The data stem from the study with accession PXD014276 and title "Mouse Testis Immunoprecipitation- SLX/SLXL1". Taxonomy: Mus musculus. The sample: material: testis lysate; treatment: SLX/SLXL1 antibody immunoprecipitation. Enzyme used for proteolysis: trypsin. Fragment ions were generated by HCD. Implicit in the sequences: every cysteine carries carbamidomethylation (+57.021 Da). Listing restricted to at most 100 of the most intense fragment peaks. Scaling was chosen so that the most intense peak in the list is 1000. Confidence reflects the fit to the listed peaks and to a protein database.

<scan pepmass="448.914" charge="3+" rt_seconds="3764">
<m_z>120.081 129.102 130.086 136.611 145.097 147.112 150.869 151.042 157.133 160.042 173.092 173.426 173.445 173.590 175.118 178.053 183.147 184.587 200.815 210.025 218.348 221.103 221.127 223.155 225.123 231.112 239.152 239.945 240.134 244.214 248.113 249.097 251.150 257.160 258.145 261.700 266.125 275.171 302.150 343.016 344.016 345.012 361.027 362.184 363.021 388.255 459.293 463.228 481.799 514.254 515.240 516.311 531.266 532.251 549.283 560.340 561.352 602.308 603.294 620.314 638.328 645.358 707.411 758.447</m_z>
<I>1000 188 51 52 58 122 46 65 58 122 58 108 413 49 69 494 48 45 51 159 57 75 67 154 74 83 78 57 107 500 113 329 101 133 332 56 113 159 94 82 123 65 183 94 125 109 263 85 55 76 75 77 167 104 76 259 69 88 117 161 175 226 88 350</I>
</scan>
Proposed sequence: QHLTSAFTAIQK (99%)
Monoisotopic mass: 1343.7197 Da
Protein: Coiled-coil domain containing 30 (Ccdc30, A0A571BEJ8)
Residues: 38-49
Organism: Mus musculus
Observed mass: 1343.720 Da
Residues the ladder does not order: Q1-H2, L3-A6
Annotated peaks: imm. F = 120.08 | y1-H2O = 129.10 | y1-NH3 = 130.09 | y1 = 147.11 | b2-H2O = 248.11 | b2-NH3 = 249.10 | y2-H2O = 257.16 | y2-NH3 = 258.15 | b2 = 266.13 | y2 = 275.17 | b3-NH3 = 362.18 | y3 = 388.26 | y4 = 459.29 | b4-NH3 = 463.23 | b5-H2O = 549.28 | y5 = 560.34 | b6-H2O = 620.31 | b6 = 638.33 | y6 = 707.41